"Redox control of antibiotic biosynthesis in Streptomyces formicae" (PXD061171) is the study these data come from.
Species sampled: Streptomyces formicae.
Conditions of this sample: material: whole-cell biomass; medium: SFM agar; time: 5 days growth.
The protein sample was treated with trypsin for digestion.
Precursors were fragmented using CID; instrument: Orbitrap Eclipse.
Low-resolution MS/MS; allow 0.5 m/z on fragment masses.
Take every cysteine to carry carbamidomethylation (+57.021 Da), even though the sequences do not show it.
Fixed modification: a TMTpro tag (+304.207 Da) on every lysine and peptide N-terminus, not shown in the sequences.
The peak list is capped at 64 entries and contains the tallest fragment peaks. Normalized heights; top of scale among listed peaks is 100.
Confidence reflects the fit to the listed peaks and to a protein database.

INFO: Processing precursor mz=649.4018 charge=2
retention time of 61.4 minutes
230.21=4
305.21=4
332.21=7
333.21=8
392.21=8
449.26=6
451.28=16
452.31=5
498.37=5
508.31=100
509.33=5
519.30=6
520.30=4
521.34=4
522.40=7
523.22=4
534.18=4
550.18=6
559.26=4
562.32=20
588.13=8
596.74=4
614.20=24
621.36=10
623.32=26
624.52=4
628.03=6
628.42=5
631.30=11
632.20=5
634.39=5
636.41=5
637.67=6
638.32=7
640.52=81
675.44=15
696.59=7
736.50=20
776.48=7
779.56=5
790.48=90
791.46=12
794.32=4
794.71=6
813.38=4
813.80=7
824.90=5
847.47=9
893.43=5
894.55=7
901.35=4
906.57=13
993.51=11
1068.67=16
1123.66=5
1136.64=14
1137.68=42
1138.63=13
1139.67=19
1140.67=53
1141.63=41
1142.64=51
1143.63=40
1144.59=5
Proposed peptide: SGILDGK
Posterior probability: 99%
Runners-up: n/a
Formula: C45[13C]14H102N10[15N]4O17
Theoretical neutral mass: 1296.7898 Da
Precursor mass error: -0.6 ppm
Matched intensity: 45%
Neutral mass: 1296.789 Da
Labelled peaks: b1 at 392.21, b2 at 449.26, y1 at 451.28, y1 iso1 at 452.31, y2 at 508.31, y2 iso1 at 509.33, b3 at 562.32, y3 at 623.32, y3 iso1 at 624.52, parent-H2O^2+ at 640.52, b4 at 675.44, y4 at 736.50, b5 at 790.48, b5 iso1 at 791.46, b6 at 847.47, y6 at 906.57